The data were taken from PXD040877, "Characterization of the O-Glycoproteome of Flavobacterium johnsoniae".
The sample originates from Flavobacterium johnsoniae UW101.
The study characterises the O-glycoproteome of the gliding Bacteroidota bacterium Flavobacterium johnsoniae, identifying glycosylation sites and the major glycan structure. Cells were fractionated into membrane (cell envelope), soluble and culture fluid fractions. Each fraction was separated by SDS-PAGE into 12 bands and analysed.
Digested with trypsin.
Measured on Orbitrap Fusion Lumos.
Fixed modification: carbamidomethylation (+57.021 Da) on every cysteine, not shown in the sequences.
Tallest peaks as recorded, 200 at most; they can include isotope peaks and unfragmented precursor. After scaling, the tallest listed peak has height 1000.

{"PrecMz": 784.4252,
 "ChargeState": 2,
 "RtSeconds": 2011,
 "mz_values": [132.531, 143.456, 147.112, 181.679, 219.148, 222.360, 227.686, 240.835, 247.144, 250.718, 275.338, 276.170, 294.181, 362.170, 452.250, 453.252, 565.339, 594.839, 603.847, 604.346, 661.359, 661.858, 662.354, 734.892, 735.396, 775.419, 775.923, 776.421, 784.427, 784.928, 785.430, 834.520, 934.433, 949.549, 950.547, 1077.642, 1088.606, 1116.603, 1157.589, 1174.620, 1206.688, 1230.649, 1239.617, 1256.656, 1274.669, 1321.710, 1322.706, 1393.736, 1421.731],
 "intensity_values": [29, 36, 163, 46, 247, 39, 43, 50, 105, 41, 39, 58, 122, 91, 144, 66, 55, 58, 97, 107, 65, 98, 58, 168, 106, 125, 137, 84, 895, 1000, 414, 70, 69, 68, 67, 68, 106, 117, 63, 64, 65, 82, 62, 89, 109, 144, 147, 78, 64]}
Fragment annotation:
147.112	y1
219.148	a2
247.144	b2
276.170	y2-H2O
294.181	y2
362.170	b3
452.250	y4
453.252	y4 M+1
565.339	y5
594.839	y10-H2O++
603.847	y10++
604.346	y10++ M+1
661.359	y11++
661.858	y11++ M+1
662.354	y11++ M+2
734.892	y12++
735.396	y12++ M+1
775.419	precursor-H2O++
775.923	precursor-H2O++ M+1
776.421	precursor-H2O++ M+2
784.427	precursor++
784.928	precursor++ M+1
785.430	precursor++ M+2
834.520	y7
949.549	y8
950.547	y8 M+1
1077.642	y9
1088.606	a9
1116.603	b9
1206.688	y10
1256.656	b11-H2O
1274.669	b11
1321.710	y11
1322.706	y11 M+1
1421.731	b12
ID: VFDEKDRLLGTFK 99%
Formula: C72H114N18O21
Monoisotopic mass: 1566.8406 Da
Precursor error: -3.0 ppm
Matched intensity: 88%
Bonds covered: 10 of 12
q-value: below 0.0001
Neutral mass: 1566.836 Da